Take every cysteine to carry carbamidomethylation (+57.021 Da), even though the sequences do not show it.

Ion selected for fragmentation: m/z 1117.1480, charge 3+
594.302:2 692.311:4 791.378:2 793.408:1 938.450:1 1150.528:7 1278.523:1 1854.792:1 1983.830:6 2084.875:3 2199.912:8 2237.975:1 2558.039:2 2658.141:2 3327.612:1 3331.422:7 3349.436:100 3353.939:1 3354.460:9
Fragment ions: y6+ 692.31, y7+ +V 791.38, y8+ +F 938.45, y10+ +PD 1150.53, y23++ 1278.52, b7+ 594.30, b19+ 1854.79, b20+ +E 1983.83, b21+ +T 2084.88, b22+ +D 2199.91, b26+ 2658.14, p+ 3349.44
Candidates, best first:
* ASAGHAVSITQDDGGADDWETDPDFVN[Deamidated]DVSEK [80%]
Observed mass: 3348.422 Da

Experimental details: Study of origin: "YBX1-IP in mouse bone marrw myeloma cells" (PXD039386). Biological source: Mus musculus. Experimental condition: material: bone marrow myeloma cells; treatment: immunoprecipitation with anti-YBX1 antibody; extract: YBX1 immunoprecipitate, in-gel trypsin digest. The proteins underwent trypsin digestion. The measurements used Q Exactive HF as the mass spectrometer and CID for fragmentation.